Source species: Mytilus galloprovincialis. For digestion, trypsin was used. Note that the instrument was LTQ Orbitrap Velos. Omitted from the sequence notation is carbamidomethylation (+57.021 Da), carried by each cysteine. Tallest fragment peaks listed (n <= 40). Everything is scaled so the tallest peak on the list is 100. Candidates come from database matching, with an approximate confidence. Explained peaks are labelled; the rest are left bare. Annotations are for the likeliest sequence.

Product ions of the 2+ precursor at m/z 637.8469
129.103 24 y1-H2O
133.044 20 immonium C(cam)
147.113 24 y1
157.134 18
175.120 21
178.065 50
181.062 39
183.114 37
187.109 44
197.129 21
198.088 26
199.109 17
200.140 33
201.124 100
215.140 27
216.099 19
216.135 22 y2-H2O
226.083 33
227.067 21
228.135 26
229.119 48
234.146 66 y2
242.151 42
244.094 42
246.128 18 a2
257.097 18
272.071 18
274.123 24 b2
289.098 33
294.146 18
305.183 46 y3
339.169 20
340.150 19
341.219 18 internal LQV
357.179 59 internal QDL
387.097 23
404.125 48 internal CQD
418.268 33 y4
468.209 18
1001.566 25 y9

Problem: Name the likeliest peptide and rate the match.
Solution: ICQDLQVLASK, probability 99%

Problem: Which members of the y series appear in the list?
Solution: y1, y2, y3, y4 and y9.

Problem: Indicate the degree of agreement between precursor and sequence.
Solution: Referenced to the computed m/z of 637.8423, the error is +7.2 ppm.